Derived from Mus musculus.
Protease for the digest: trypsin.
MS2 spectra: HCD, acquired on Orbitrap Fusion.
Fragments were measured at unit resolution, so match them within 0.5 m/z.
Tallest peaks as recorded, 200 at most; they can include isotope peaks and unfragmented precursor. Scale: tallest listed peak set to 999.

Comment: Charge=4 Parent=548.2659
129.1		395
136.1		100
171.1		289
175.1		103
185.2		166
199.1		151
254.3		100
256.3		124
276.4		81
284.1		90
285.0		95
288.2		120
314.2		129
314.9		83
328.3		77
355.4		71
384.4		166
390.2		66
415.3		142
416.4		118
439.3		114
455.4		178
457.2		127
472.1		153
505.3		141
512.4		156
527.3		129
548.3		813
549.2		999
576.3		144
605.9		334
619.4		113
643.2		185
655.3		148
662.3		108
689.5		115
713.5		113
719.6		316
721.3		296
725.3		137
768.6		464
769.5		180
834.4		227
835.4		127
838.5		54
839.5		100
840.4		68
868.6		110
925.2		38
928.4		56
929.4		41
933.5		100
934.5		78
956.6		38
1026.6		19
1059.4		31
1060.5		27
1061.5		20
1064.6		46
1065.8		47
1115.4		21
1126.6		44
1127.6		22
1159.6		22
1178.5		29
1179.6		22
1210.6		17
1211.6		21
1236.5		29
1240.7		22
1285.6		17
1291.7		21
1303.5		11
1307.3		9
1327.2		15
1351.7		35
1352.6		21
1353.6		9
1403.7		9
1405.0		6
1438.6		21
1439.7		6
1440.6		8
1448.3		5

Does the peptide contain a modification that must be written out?
None to report.

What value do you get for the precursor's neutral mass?
With 1.00728 as the proton mass, (m/z − 1.00728) × 4 = 2189.034 Da.

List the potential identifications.
VVKQPCPSDGDMVIDEDKSK, 0.99

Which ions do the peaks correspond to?
129.1,y1-H2O
171.1,a2
199.1,b2
328.3,b6(2+)
455.4,b4
655.3,b6
719.6,y13(2+)
721.3,y6
768.6,y14(2+)
834.4,y7
835.4,y7 isotope
839.5,b8
840.4,b8 isotope
868.6,y16(2+)
933.5,y8
1064.6,y9
1126.6,b11
1127.6,b11 isotope
1236.5,y11
1351.7,y12
1352.6,y12 isotope
1438.6,y13
1439.7,y13 isotope